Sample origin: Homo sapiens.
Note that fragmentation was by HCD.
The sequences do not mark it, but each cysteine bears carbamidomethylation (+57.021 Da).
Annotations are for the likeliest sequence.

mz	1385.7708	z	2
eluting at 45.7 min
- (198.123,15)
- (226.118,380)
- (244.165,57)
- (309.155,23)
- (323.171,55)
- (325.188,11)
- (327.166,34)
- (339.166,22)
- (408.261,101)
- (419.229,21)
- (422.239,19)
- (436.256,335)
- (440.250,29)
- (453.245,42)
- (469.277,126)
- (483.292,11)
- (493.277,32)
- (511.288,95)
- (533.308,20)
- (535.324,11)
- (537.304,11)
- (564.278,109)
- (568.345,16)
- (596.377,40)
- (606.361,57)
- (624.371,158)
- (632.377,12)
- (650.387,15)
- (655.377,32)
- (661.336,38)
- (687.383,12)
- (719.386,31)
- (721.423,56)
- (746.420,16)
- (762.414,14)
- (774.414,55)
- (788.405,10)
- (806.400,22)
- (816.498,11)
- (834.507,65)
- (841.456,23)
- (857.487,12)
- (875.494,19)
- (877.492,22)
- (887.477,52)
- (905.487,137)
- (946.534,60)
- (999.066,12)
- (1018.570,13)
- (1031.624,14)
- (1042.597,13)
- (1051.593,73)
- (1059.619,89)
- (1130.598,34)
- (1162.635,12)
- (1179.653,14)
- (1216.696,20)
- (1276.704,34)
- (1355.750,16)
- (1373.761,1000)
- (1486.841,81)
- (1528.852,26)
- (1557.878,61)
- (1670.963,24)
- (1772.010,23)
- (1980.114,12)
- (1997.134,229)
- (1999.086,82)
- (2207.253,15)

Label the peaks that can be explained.
244.165  y2 +PK
469.277  y4 +PQ
568.345  y5 +V
655.377  y6 +S
841.456  y7 +W
1051.593  y9 +PL
1179.653  y10 +Q
1276.704  y11 +P
1373.761  y12 +P
687.383  y12(2+)
1486.841  y13 +L
1557.878  y14 +A
1670.963  y15 +L
1772.010  y16 +T
1997.134  y18 +PQ
999.066  y18(2+)
2207.253  y20 +PI
1216.696  y22(2+) +PQ
339.166  b3 +[-17.0265]-QQV
564.278  b5 +PQ
661.336  b6 +P
774.414  b7 +I
1162.635  y10-17
1355.750  y12-18
746.420  a7
198.123  internal-PQ-28
226.118  internal-PQ
309.155  internal-PQT-18
323.171  internal-PQP
325.188  internal-QVP
327.166  internal-PQT
422.239  internal-VPQP
436.256  internal-PQPI
440.250  internal-IPQT
453.245  internal-QVPQ
511.288  internal-PQTLA
533.308  internal-PQPIP
537.304  internal-PIPQT
624.371  internal-PQTLAL
650.387  internal-PIPQTL
719.386  internal-PPQPLW

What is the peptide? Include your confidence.
[-17.0265]-QQVPQPIPQTLALPPQPLWSVPQPK 99%

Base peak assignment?
m/z 1373.761 is labelled y12, which refers to the last 12 residues (PPQPLWSVPQPK), charge 1+.

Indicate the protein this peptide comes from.
Beta-casein (CSN2, P05814), residues 151 to 175.

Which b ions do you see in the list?
b3, b5, b6 and b7.